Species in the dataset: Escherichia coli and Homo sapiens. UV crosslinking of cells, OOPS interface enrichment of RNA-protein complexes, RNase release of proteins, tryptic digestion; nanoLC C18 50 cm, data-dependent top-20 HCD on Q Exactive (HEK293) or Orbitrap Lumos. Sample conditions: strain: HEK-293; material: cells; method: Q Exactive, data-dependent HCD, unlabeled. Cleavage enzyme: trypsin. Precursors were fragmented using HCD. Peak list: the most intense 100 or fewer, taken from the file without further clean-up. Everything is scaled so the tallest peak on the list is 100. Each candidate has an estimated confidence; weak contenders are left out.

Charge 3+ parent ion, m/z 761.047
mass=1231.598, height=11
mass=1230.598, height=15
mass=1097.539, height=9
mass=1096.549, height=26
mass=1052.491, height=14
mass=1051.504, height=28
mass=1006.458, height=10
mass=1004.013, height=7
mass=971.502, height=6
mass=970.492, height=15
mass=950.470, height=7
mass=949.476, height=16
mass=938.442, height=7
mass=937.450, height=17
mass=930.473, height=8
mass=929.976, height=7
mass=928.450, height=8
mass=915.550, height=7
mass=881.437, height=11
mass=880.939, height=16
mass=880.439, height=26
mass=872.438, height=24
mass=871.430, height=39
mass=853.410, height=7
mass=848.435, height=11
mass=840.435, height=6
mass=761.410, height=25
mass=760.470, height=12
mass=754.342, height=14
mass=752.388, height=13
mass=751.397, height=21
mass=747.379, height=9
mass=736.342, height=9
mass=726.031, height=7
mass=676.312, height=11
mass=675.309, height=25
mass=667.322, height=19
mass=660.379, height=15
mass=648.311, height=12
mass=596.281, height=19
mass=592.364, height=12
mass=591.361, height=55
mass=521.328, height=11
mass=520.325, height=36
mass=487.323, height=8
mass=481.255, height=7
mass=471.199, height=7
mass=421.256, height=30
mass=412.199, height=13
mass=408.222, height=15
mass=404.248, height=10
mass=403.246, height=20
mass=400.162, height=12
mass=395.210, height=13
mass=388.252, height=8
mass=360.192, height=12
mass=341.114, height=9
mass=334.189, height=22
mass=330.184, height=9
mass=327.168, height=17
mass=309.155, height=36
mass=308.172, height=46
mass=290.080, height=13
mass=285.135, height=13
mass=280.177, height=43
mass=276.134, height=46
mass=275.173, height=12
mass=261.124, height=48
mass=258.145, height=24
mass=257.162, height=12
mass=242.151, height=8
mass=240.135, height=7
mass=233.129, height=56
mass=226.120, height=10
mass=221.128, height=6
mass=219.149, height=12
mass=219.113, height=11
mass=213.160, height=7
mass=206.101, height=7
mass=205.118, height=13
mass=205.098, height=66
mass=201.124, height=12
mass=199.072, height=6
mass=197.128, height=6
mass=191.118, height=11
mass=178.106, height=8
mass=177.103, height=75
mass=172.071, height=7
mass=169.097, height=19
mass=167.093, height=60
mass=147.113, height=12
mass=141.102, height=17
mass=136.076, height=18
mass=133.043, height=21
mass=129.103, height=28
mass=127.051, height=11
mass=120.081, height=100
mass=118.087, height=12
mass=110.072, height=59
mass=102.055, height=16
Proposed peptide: [Carbamidomethyl]-HIIVAC[Carbamidomethyl]EGNPYVPVHFDASV
Confidence: 0.55
Also possible: H[Carbamidomethyl]IIVAC[Carbamidomethyl]EGNPYVPVHFDASV, 0.15
Precursor neutral mass: 2280.119 Da
Fragment matches (first sequence):
118.087 y1
205.118 y2
675.309 y6
871.430 y8
970.492 y9
1230.598 y11
308.172 b2
421.256 b3
520.325 b4
591.361 b5
751.397 b6
880.439 b7
937.450 b8
1051.504 b9
258.145 y3-H2O
853.410 y8-H2O
403.246 b3-H2O
167.093 a1
280.177 a2
334.189 int PVH
360.192 int PYV
400.162 int HFD
471.199 int HFDA
481.255 int PVHF
596.281 int PVHFD
667.322 int PVHFDA
102.055 E immonium
110.072 H immonium
120.081 F immonium
133.043 C(cam) immonium
136.076 Y immonium
404.248 b3-H2O 13C
521.328 b4 13C
592.364 b5 13C
676.312 y6 13C
872.438 y8 13C
881.437 b7 13C
971.502 y9 13C
1231.598 y11 13C